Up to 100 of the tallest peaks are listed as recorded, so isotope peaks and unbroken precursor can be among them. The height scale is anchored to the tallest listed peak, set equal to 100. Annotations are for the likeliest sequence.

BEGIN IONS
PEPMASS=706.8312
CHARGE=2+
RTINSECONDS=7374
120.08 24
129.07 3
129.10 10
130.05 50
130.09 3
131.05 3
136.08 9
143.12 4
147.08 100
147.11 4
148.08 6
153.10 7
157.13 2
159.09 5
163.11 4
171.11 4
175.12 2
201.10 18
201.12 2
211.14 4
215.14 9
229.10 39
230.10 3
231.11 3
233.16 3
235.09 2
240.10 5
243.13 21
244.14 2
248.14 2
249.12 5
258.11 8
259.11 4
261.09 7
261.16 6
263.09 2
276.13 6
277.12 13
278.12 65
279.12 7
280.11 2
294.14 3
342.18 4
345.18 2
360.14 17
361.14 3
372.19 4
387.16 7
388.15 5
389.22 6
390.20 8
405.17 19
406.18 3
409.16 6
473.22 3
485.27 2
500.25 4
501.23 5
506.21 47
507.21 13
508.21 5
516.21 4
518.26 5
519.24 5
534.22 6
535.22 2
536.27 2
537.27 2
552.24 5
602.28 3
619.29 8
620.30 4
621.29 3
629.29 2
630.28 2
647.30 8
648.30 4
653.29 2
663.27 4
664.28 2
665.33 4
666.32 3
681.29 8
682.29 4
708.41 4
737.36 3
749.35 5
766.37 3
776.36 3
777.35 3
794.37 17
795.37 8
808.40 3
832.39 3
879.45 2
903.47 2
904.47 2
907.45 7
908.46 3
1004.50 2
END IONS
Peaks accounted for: 147.08 -> y1 | 278.12 -> y2 | 409.16 -> y3 | 506.21 -> y4 | 619.29 -> y5 | 243.13 -> b2 | 390.20 -> b3 | 519.24 -> b4 | 647.30 -> b5 | 794.37 -> b6 | 907.45 -> b7 | 1004.50 -> b8 | 129.07 -> y1-18 | 130.05 -> y1-17 | 261.09 -> y2-17 | 372.19 -> b3-18 | 501.23 -> b4-18 | 629.29 -> b5-18 | 776.36 -> b6-18 | 777.35 -> b6-17 | 215.14 -> a2 | 766.37 -> a6 | 201.10 -> internal-PM-28 | 211.14 -> internal-LP | 229.10 -> internal-PM | 233.16 -> internal-FL-28 | 235.09 -> internal-MM-28 | 240.10 -> internal-EQ-18 | 248.14 -> internal-QF-28 | 249.12 -> internal-EF-28 | 258.11 -> internal-EQ | 259.11 -> internal-EF-18 | 261.16 -> internal-FL | 263.09 -> internal-MM | 276.13 -> internal-QF | 277.12 -> internal-EF | 342.18 -> internal-LPM | 360.14 -> internal-PMM | 387.16 -> internal-FEQ-18 | 389.22 -> internal-QFL | 405.17 -> internal-FEQ | 473.22 -> internal-LPMM | 518.26 -> internal-EQFL | 534.22 -> internal-EFEQ | 552.24 -> internal-FEQF | 120.08 -> F immonium | 131.05 -> y1-17 M+1 | 148.08 -> y1 M+1 | 230.10 -> internal-PM M+1 | 244.14 -> b2 M+1 | 279.12 -> y2 M+1 | 361.14 -> internal-PMM M+1 | 406.18 -> internal-FEQ M+1 | 507.21 -> y4 M+1 | 535.22 -> internal-EFEQ M+1 | 620.30 -> y5 M+1 | 648.30 -> b5 M+1 | 795.37 -> b6 M+1
Best match: IEFEQFLPMMQ
Chance of being right: 0.99
Bonds covered: 9 of 10; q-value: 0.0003; From protein: Myosin light chain 1/3, skeletal muscle isoform (Myl1, P05977); Protein positions: 102-112; Species: Mus musculus; Order taken from the database: I1-E2

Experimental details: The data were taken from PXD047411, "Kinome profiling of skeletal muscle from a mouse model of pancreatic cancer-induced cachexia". Organism of origin: Mus musculus. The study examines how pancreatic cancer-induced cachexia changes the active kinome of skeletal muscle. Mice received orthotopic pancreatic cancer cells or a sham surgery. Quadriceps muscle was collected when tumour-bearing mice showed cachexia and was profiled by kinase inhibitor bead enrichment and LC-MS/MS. Sample conditions: strain: C57BL/6J; material: quadriceps muscle; extract: multiplexed kinase inhibitor bead enrichment. Digestion: trypsin. MS instrument: Q Exactive HF | fragmentation: HCD.